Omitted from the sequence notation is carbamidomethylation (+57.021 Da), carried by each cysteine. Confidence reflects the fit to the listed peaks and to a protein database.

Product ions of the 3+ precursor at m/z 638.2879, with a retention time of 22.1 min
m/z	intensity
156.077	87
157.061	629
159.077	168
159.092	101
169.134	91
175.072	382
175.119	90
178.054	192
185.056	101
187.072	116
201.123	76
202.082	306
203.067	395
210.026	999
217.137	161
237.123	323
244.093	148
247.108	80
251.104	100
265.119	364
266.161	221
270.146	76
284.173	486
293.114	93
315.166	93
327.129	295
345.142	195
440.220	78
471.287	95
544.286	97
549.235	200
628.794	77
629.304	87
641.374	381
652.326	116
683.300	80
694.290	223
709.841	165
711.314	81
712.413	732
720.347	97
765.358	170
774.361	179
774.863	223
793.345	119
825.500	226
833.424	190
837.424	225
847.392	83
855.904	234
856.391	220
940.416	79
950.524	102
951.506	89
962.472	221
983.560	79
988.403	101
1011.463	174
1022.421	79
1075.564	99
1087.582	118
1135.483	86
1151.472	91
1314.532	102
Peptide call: SDYEDSEHINYYIHK (99%)
Modified residues: none; Chemical formula: C85H117N21O30; Calculated mass: 1911.8275 Da; Precursor mass error: +7.5 ppm; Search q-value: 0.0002; Measured neutral mass: 1911.842 Da; Residues whose order the peaks leave open: S1-D2, S6-E7, N10-I13, H14-K15
Peak labels: {"y2": 284.173, "y6": 837.424, "y7": 950.524, "y8": 1087.582, "y8²⁺": 544.286, "y10²⁺": 652.326, "y11²⁺": 709.841, "y12²⁺": 774.361, "y13²⁺": 855.904, "b2": 203.067, "y2-H2O": 266.161, "y12-H2O²⁺": 765.358, "y13-NH3²⁺": 847.392, "b2-H2O": 185.056, "a2": 175.072, "int. YYI": 440.220, "y12²⁺ M+1": 774.863}

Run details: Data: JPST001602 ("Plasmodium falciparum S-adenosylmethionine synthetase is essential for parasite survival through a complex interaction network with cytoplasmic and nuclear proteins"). Digestion protease: trypsin. Fragmentation was done with HCD.